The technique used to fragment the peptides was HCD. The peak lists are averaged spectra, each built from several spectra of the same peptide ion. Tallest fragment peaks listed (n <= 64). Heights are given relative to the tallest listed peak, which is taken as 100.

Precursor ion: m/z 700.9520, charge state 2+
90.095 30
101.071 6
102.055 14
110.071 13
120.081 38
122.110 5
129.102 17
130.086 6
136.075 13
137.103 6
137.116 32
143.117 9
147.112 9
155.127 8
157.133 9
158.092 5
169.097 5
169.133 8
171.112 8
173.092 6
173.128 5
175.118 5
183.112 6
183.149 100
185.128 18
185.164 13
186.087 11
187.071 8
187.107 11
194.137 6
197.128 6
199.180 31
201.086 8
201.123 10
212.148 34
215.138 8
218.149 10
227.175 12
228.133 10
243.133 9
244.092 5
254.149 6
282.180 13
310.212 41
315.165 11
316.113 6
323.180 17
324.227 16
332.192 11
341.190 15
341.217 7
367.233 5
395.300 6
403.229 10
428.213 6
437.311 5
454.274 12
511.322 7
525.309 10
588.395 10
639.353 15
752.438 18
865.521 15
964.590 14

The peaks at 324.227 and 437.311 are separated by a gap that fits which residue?
The gap is 113.084, which matches leucine or isoleucine (L/I), residue mass 113.084.

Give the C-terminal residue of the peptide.
K (lysine).

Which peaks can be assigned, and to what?
imm E (102.055); y1-H2O (137.116); y1 (155.127); y2-H2O (194.137); a2 (199.180); y2 (212.148); b2 (227.175); int PLV (310.212); y3-H2O (323.180); b3 (324.227); y3 (341.190); int ILN (341.217); int NALE (428.213); b4 (437.311); y4 (454.274); y5 (525.309); y6 (639.353); y7 (752.438); y8 (865.521); y9 (964.590)

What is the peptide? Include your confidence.
  LIPLVILNALEGK(+8) - 99%

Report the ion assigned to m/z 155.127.
m/z 155.127 represents y1, namely the last residue (K), charge 1+.

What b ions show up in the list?
b2, b3 and b4.

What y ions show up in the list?
y1, y2, y3, y4, y5, y6, y7, y8 and y9.